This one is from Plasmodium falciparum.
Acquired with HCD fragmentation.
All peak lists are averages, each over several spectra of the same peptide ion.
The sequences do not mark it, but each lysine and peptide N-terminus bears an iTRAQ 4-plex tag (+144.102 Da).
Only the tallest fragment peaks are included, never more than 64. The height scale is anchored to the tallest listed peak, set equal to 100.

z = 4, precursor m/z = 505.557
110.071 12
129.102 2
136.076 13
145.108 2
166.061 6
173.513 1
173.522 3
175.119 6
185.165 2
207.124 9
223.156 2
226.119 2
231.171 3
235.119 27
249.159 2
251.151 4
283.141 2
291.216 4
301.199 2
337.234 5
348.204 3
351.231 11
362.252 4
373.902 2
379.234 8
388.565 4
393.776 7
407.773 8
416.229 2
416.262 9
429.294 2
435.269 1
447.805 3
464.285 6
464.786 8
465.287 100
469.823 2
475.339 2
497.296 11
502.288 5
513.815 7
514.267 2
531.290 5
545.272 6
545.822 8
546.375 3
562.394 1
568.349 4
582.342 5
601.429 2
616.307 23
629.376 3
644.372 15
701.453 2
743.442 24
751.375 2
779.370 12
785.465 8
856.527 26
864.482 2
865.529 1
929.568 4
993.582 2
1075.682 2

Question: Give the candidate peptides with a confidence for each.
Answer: RAGKLDPHLVLDQLR
Probability: 99%

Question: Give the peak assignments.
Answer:
- 110.07: Imm-H
- 145.11: tag ion
- 175.12: y1
- 207.12: PH-CO internal
- 223.16: HL-CO internal
- 235.12: PH internal
- 251.15: HL internal
- 301.20: b1
- 348.20: PHL internal
- 351.23: b4++
- 388.57: b8+++
- 407.77: b5++
- 416.26: y3
- 465.29: b6++
- 497.30: y8++
- 513.82: b7++
- 514.27: y4-NH3
- 531.29: y4
- 545.82: y9++
- 582.34: b8++
- 644.37: y5
- 701.45: b4
- 743.44: y6
- 856.53: y7
- 929.57: b6
- 993.58: y8

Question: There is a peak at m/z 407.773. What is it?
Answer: It is b5++ at m/z 407.773: the first 5 residues (RAGKL), charge 2+.